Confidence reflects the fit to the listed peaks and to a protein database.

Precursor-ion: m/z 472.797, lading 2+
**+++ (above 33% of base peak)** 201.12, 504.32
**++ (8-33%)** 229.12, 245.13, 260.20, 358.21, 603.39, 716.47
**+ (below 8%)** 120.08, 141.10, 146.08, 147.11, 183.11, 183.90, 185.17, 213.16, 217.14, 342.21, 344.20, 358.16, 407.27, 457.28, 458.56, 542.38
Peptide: DLLVPFLK
Confidence in the match: 0.99
Close rivals: n/a
PTMs: none
Intensity explained: 91%
Observed mass: 943.579 Da
Termini: one end was not made by the enzyme
Annotation: 120.08 (immonium F), 147.11 (y1), 185.17 (int. LV-CO), 201.12 (a2), 213.16 (int. LV), 217.14 (int. PF-CO), 229.12 (b2), 245.13 (int. PF), 260.20 (y2), 342.21 (b3), 344.20 (int. VPF), 407.27 (y3), 457.28 (int. LVPF), 504.32 (y4), 603.39 (y5), 716.47 (y6)

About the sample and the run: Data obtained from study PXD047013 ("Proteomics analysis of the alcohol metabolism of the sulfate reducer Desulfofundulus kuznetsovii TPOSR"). Sample organism: Desulfofundulus sp. TPOSR. Sample conditions: strain: TPOSR (DSM 110707); genome: GCF_011393055.1; material: cells; treatment: lactate (20 mM) as electron donor; time: mid-exponential phase. Enzymatic digestion was performed using trypsin. Spectra were recorded on Orbitrap Exploris 480 using HCD fragmentation.